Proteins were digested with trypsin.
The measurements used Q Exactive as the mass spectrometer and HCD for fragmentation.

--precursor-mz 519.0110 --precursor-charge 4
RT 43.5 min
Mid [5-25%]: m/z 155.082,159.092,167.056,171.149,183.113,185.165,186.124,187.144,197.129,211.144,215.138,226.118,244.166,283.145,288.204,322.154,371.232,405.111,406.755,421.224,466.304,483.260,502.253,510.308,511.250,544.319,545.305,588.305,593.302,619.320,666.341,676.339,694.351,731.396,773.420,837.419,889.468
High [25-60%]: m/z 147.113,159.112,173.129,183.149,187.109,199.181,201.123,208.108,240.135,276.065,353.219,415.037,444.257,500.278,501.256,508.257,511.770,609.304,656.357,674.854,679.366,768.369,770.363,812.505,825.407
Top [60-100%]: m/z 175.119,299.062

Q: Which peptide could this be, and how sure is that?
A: EKILSSDDYGKDLTSVM(ox)R (confidence 99%)

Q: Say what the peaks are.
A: 175.119 [y1] | 322.154 [y2] | 421.224 [y3] | 508.257 [y4] | 609.304 [y5] | 837.419 [y7] | 483.260 [y8²⁺] | 511.770 [y9²⁺] | 593.302 [y10²⁺] | 371.232 [b3] | 444.257 [y4-CH4SO] | 545.305 [y5-CH4SO] | 773.420 [y7-CH4SO] | 240.135 [b2-H2O] | 353.219 [b3-H2O] | 466.304 [b4-H2O]

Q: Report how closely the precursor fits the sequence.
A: With a calculated m/z of 519.0097, the error comes to +2.6 ppm.

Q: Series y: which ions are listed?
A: y1, y2, y3, y4, y5, y7, y8, y9 and y10.

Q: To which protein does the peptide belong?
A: Spectrin beta chain, non-erythrocytic 1 (SPTBN1, Q01082, Homo sapiens), residues 658 to 675 (not unique: other genes encoding it, 1).

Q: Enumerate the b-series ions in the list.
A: b3.